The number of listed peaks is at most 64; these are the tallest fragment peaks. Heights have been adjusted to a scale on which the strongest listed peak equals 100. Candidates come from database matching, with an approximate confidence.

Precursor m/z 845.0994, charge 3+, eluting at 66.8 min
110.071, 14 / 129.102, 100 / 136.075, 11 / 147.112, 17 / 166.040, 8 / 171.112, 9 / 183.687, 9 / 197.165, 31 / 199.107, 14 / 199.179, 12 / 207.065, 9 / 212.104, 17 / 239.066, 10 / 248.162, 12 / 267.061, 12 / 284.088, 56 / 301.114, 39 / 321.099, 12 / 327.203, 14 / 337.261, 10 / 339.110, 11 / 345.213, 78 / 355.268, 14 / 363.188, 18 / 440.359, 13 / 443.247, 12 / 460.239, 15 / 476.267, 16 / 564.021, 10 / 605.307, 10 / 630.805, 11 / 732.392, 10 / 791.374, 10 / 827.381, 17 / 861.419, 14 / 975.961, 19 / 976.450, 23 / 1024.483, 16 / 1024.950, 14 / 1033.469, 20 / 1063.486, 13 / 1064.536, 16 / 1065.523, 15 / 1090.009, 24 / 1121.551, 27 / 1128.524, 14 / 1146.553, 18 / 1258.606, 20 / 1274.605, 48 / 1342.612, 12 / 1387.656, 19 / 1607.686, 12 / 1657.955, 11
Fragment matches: 147.11 = y1 +K, 248.16 = y2 +T, 345.21 = y3 +P, 460.24 = y4 +D, 732.39 = y7 +SGK, 1064.54 = y11, 1121.55 = y12 +G, 1258.61 = y13 +H, 975.96 = y20++, 1033.47 = y21++ +D, 1090.01 = y22++ +I, 1146.55 = y23++ +I, 355.27 = b3 +KII, 129.10 = y1-H2O, 327.20 = y3-H2O, 1024.95 = y21-NH3++, 337.26 = b3-H2O, 443.25 = internal IIDT, 110.07 = Imm-H, 136.08 = Imm-Y
Best hit: KIIIDTYGGWGAHGGGAFSGKDPTK
Confidence in the match: very strong
Molecular formula: C115H173N31O34; Theoretical neutral mass: 2532.2761 Da; Mass error: +0.1 ppm; Share of listed intensity explained: 46%; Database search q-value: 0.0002

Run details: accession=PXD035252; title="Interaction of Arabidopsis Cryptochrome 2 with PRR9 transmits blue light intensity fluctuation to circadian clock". Source species: Arabidopsis thaliana. Digestion of the proteins employed trypsin. Tandem mass spectra were obtained on Orbitrap Fusion Lumos by means of HCD fragmentation.